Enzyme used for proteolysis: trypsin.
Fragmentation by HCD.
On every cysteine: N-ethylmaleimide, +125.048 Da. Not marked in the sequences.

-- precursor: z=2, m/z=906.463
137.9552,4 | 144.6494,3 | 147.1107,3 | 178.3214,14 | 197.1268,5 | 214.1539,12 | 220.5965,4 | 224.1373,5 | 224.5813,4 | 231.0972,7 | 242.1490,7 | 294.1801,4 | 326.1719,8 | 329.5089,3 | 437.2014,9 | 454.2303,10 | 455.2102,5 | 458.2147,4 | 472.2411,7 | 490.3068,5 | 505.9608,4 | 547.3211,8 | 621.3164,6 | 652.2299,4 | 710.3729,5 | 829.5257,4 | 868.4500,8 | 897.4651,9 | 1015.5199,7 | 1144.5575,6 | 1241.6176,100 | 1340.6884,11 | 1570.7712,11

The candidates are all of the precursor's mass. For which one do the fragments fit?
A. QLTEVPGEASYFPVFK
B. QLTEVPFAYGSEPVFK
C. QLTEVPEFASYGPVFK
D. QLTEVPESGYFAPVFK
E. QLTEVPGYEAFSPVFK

C, which is QLTEVPEFASYGPVFK. Matched ions (b and y): 10 for A, 10 for B, 13 for C, 11 for D and 10 for E.

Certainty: 0.99
Peak annotations: y1 (147.1107); int(VP) (197.1268); a2 (214.1539); b2-H2O (224.1373); int(TE) (231.0972); b2 (242.1490); y2 (294.1801); b3-NH3 (326.1719); b4-H2O (454.2303); b4-NH3 (455.2102); b4 (472.2411); y4 (490.3068); y5 (547.3211); y11^2 (621.3164); y8 (868.4500); parent-H2O^2 (897.4651); b9 (1015.5199); y10 (1144.5575); y11 (1241.6176); y12 (1340.6884); y14 (1570.7712)